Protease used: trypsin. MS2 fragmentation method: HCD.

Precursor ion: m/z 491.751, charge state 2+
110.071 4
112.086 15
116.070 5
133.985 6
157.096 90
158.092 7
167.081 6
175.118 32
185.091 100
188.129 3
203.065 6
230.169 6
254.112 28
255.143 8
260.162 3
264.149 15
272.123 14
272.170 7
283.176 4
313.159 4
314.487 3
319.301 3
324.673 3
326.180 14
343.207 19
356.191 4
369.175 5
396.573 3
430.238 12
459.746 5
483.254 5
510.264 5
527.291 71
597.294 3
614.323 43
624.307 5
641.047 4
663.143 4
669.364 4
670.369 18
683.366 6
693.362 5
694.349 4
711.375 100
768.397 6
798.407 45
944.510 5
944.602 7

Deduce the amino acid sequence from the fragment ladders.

Precursor m/z 491.751, charge 2+, neutral mass 981.487 Da.

Stepping through the y ions from the C-terminus, beginning from water plus a proton (19.018):
y1 175.118: +156.100 = R
y3 343.207: +168.089 = a gap consistent with A + P
y4 430.238: +87.031 = S
y5 527.291: +97.053 = P
y6 614.323: +87.032 = S
y7 711.375: +97.052 = P
y8 798.407: +87.032 = S
What remains between the final y ion and the whole peptide (MH+)? 184.09 = a gap consistent with P + S

The b series is read from the N-terminus and starts from a proton (1.007):
b2 185.091: +184.084 = a gap consistent with P + S
b3 272.123: +87.032 = S
b4 369.175: +97.052 = P

These steps get as far as (184.084 Da)SPSPS(168.089 Da)R, leaving the gaps open.

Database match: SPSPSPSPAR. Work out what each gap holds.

The gap of 184.084 is SP, calculated 184.085.
The gap of 168.089 is PA, calculated 168.090.
The whole peptide comes to 981.488 Da, against 981.487 measured.

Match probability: 99%
Interpreted peaks:
175.118,y1
343.207,y3
430.238,y4
527.291,y5
264.149,y5++
614.323,y6
711.375,y7
356.191,y7++
798.407,y8
185.091,b2
272.123,b3
369.175,b4
158.092,y1-NH3
326.180,y3-NH3
510.264,y5-NH3
255.143,y5-H2O++
597.294,y6-NH3
693.362,y7-H2O
694.349,y7-NH3
167.081,b2-H2O
254.112,b3-H2O
157.096,a2
112.086,immonium R-NH3